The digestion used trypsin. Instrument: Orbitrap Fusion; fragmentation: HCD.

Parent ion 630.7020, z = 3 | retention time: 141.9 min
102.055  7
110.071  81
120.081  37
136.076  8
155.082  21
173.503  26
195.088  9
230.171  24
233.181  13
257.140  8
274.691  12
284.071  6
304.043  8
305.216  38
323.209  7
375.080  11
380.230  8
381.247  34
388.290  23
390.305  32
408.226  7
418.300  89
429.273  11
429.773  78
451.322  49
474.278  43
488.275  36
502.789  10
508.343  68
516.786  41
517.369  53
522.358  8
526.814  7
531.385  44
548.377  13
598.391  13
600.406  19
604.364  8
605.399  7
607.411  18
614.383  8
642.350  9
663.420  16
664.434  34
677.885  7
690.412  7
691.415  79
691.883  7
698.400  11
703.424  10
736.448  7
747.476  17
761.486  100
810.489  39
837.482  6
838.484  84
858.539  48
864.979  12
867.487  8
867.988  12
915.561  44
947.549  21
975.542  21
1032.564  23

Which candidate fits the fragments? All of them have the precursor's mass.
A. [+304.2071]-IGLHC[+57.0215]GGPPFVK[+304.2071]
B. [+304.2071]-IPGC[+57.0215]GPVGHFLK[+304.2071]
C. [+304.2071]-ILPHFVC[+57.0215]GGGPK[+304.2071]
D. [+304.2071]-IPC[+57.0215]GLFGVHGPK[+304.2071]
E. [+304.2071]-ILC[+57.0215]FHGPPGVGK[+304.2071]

Option E, [+304.2071]-ILC[+57.0215]FHGPPGVGK[+304.2071]. How many b and y ions does each candidate match? 2 for A, 2 for B, 6 for C, 5 for D and 20 for E.

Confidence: 99%
What each peak is: 451.322 y1, 508.343 y2, 607.411 y3, 664.434 y4, 761.486 y5, 381.247 y5^2, 858.539 y6, 429.773 y6^2, 915.561 y7, 526.814 y8^2, 418.300 b1, 531.385 b2, 691.415 b3, 838.484 b4, 975.542 b5, 488.275 b5^2, 1032.564 b6, 516.786 b6^2, 642.350 b9^2, 691.883 b10^2, 390.305 a1, 663.420 a3, 810.489 a4, 947.549 a5, 155.082 int GP, 195.088 int HG, 408.226 int PPGVG, 110.071 immonium H, 120.081 immonium F, 305.216 cleaved tag